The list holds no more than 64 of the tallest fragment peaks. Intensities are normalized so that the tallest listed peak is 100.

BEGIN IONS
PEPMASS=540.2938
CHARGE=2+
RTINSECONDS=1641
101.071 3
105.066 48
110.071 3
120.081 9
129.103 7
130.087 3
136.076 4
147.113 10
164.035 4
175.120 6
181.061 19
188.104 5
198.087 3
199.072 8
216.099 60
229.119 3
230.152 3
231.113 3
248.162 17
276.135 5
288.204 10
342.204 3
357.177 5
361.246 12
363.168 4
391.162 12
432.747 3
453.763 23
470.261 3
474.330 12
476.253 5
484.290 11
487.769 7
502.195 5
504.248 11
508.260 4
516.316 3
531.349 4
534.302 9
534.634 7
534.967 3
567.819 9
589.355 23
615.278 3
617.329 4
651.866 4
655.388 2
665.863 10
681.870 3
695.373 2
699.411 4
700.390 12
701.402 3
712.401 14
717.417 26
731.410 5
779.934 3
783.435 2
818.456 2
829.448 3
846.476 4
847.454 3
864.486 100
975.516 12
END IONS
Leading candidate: SQFQDLLTK
Certainty: 99%
Modified residues: none
Error: +6.6 ppm
Bond coverage: 7 of 8
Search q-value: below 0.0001
From protein: Toluene tolerance family protein (DVU_1243, Q72CP0)
Protein positions: 179-187
Measured neutral mass: 1078.573 Da
Stretches of unproven order: S1-Q2
Matched peaks: imm Q 101.071; imm F 120.081; y1-H2O 129.103; y1-NH3 130.087; y1 147.113; a2 188.104; b2-H2O 198.087; b2-NH3 199.072; b2 216.099; int. DL 229.119; y2-H2O 230.152; y2 248.162; int. QF 276.135; int. DLL 342.204; int. QDL 357.177; y3 361.246; b3 363.168; int. FQD 391.162; y7(2+) 432.747; int. QDLL 470.261; y4 474.330; y8-H2O(2+) 487.769; int. FQDL 504.248; y5 589.355; y6-H2O 699.411; y6-NH3 700.390; y6 717.417; y7-H2O 846.476; y7-NH3 847.454; y7 864.486; y8-NH3 975.516
Likely interfering peptide: RVIDLDAYRVELR, charge 3, m/z 539.98; its peaks: y1 175.120; y2 288.204; b4 484.290; y4 516.316; b6 712.401; b7 783.435

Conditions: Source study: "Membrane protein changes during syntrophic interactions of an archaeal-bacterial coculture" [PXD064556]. Species in the dataset: Nitratidesulfovibrio vulgaris str. Hildenborough and Methanococcus maripaludis S2. Conditions of this sample: material: whole cells; medium: CCMA medium, anaerobic, 37 °C; time: stationary phase. For digestion, trypsin was used. Setup: Orbitrap Exploris 480, HCD.